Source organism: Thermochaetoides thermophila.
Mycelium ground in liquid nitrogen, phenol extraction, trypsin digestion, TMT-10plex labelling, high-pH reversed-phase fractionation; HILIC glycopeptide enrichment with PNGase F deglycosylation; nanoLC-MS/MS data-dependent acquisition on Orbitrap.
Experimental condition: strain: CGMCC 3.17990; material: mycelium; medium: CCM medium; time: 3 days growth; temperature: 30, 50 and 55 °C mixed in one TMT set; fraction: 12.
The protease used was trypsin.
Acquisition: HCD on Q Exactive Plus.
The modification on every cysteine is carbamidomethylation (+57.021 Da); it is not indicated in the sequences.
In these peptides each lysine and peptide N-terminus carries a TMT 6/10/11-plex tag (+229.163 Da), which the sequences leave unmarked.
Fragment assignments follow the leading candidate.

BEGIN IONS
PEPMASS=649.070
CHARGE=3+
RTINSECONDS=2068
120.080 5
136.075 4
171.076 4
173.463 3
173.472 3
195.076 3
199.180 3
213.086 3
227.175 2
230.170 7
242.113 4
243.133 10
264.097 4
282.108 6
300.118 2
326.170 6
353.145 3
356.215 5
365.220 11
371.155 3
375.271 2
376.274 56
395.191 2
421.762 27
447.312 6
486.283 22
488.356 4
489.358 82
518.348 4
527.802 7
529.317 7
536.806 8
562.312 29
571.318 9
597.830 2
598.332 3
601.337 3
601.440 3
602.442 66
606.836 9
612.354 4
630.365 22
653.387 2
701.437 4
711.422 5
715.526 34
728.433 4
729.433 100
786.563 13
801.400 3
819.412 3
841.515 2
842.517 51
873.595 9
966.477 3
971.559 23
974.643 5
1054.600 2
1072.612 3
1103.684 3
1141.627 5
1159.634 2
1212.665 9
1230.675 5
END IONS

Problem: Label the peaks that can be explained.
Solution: 729.433 b(5) | 489.358 y(2) | 602.442 y(3) | 376.274 y(1) | 842.517 b(6) | 715.526 y(4) | 971.559 b(7) | 630.365 b(4) | 786.563 y(5) | 243.133 internal-IE | 873.595 y(6) | 1212.665 b(10)-H2O | 230.170 tag ion | 529.317 b(3) | 1141.627 b(9)-H2O | 711.422 b(5)-H2O | 1230.675 b(10) | 974.643 y(7) | 701.437 a(5) | 612.354 b(4)-H2O | 199.180 internal-IL-CO | 1072.612 b(8) | 1103.684 y(8) | 1159.634 b(9) | 227.175 internal-IL | 1054.600 b(8)-H2O

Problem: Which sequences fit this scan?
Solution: AIDTVIETSAILIK
Confidence in the match: firm, 99%

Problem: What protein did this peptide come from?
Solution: ATP phosphoribosyltransferase (CTHT_0059680, G0SET9, Chaetomium thermophilum), residues 226 to 239.

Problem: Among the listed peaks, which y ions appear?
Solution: y1, y2, y3, y4, y5, y6, y7 and y8.